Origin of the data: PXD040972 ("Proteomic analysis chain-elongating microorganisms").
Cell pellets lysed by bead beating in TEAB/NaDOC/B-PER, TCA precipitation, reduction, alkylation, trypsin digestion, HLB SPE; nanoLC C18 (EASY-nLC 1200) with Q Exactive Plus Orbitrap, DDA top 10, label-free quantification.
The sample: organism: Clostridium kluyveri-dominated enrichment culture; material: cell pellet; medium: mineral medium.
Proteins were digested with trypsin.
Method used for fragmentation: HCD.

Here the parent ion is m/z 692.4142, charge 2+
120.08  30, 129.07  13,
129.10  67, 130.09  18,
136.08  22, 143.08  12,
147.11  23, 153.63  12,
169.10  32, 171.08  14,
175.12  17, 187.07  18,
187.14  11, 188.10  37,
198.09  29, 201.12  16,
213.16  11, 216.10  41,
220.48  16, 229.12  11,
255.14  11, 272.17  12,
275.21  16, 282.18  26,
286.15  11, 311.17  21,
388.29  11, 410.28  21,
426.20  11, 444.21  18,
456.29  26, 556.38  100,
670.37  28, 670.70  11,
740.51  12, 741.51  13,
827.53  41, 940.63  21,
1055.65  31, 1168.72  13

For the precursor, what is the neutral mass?
Evaluating 2 × (m/z − 1.00728) gives 1382.814 Da.

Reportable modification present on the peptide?
None.

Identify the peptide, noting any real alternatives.
1. NTLDLSAIPAIKK | 0.99

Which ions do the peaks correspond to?
556.38,y5
129.10,y1-H2O
216.10,b2
827.53,y8
188.10,a2
169.10,int PA
1055.65,y10
198.09,b2-H2O
282.18,int AIP
147.11,y1
311.17,b3-H2O
410.28,int PAIK
940.63,y9
130.09,y1-NH3
444.21,b4
275.21,y2
201.12,int LS
1168.72,y11
740.51,y7
229.12,int LD
388.29,y3
426.20,b4-H2O

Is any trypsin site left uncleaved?
The sequence shows 1: after K12.

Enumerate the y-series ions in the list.
y1, y2, y3, y5, y7, y8, y9, y10 and y11.

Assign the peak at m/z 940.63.
The signal at m/z 940.63 corresponds to y9, namely the last 9 residues (LSAIPAIKK), charge 1+.